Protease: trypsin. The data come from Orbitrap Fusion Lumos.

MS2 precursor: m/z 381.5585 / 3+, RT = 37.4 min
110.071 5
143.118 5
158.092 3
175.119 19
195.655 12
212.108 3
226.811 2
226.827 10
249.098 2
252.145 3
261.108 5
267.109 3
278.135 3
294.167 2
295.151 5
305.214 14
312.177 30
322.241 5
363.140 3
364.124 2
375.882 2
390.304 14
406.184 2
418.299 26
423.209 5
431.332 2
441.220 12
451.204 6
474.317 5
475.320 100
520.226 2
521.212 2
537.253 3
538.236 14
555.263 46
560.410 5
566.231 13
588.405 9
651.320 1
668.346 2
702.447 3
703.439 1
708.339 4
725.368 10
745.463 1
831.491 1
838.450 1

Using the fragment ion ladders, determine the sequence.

The 3+ precursor at m/z 381.5585 corresponds to a neutral mass of 1141.654 Da.

y series, C-terminal residue first, counted from water plus a proton (19.018):
y1 175.119: +156.101 = R
y2 312.177: +137.058 = H
y3 441.220: +129.043 = E
y4 555.263: +114.043 = N
y5 668.346: +113.083 = L/I
y6 725.368: +57.022 = G
Delta mass, final y ion to intact peptide (MH+): 417.29 = L/I with the terminal +304.21

From the N-terminus, the b series, with one proton (1.007) as its origin:
b1 418.299: +417.292 = L/I with the terminal +304.21
b2 475.320: +57.021 = G
b3 588.405: +113.085 = L/I
b4 702.447: +114.042 = N
b5 831.491: +129.044 = E
Delta (MH+ - H2O - last b): 293.16 = a gap consistent with H + R

Match: [TMTpro]-IGINEHR, calculated mass 1141.653 Da. The ladders do not distinguish L from I.

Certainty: confident
Peak assignments:
ion	m/z
imm(H)	110.071
y(1)-NH3	158.092
y(1)	175.119
y(3)-H2O++	212.108
internal-EH-H2O	249.098
internal-EH	267.109
y(4)++	278.135
y(2)-H2O	294.167
y(2)-NH3	295.151
cleaved tag	305.214
y(2)	312.177
precursor-NH3+++	375.882
a(1)	390.304
b(1)	418.299
y(3)-H2O	423.209
y(3)	441.220
b(2)	475.320
y(4)-H2O	537.253
y(4)-NH3	538.236
y(4)	555.263
a(3)	560.410
b(3)	588.405
y(5)-NH3	651.320
y(5)	668.346
b(4)	702.447
y(6)-NH3	708.339
y(6)	725.368
b(5)	831.491